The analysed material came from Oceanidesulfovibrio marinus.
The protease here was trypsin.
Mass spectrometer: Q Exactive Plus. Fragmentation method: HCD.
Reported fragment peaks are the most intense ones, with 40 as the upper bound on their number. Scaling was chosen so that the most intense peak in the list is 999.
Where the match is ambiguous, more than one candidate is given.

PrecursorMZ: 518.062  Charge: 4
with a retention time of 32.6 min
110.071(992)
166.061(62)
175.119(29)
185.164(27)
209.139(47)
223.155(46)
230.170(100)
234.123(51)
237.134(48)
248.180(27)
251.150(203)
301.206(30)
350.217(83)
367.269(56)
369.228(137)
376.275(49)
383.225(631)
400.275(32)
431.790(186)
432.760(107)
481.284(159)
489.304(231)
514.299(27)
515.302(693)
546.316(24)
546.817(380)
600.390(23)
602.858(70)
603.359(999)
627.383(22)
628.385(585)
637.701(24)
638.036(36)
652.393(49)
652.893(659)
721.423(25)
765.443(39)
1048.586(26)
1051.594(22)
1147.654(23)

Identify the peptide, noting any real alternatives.
[TMT6plex]-AVDLHVIDDEK[TMT6plex]K[TMT6plex] - 0.99

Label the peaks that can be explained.
immonium H 110.071
internal HV-CO 209.139
internal LH-CO 223.155
whole tag 230.170
internal HV 237.134
internal LH 251.150
b1 301.206
internal LHV 350.217
y2(2+) 367.269
y1 376.275
b5(2+) 383.225
b2 400.275
y3(2+) 431.790
b6(2+) 432.760
y8(3+) 481.284
b7(2+) 489.304
b3 515.302
b8(2+) 546.817
a4 600.390
y6(2+) 603.359
b4 628.385
y7(2+) 652.893
y8(2+) 721.423
b5 765.443

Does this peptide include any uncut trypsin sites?
The sequence shows 1: after K11.

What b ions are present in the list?
b1, b2, b3, b4, b5, b6, b7 and b8.

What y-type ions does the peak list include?
y1, y2, y3, y6, y7 and y8.